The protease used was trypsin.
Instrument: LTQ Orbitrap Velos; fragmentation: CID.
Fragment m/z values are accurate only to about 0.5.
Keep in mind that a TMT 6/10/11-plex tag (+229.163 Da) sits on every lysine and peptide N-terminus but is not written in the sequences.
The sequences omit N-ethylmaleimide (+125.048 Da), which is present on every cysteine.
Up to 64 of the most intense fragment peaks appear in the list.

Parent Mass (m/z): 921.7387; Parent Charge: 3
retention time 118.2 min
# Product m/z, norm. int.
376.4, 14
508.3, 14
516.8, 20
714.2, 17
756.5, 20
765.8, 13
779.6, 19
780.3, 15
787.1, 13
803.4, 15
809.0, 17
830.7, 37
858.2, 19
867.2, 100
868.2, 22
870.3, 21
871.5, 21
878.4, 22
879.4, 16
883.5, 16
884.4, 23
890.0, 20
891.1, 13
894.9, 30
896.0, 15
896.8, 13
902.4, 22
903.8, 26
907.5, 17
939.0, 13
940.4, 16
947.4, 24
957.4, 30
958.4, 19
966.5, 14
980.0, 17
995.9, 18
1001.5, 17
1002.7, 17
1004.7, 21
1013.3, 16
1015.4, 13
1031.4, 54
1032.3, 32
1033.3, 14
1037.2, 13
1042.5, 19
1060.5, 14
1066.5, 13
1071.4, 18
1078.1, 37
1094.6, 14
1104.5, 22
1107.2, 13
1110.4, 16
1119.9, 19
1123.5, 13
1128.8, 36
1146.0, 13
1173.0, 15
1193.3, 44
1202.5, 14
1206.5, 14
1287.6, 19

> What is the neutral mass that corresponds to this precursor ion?
The calculation (m/z − 1.00728) × 3 returns 2762.194 Da.

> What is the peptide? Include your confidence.
- SHSCDFPCSDTFSNFTFWR, 0.99

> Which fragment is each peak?
| m/z | ion |
|---|---|
| 508.3 | y3 |
| 756.5 | y5 |
| 870.3 | y6 |
| 957.4 | y7 |
| 1104.5 | y8 |
| 867.2 | y13 2+ |
| 884.4 | b5 |
| 1031.4 | b6 |
| 830.7 | b11 2+ |
| 903.8 | b12 2+ |
| 947.4 | b13 2+ |
| 1004.7 | b14 2+ |
| 1078.1 | b15 2+ |
| 1128.8 | b16 2+ |
| 940.4 | y14 2+ or y7-NH3 |
| 958.4 | y7 M+1 |
| 1032.3 | b6 M+1 |

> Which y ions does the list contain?
y3, y5, y6, y7, y8 and y13.

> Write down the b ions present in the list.
b5, b6, b11, b12, b13, b14, b15 and b16.

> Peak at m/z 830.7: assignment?
m/z 830.7 is labelled b11 2+, which refers to the first 11 residues (SHSCDFPCSDT), charge 2+.

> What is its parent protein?
Phosphatidate phosphatase LPIN1 (Lpin1, Q91ZP3), residues 890 to 908.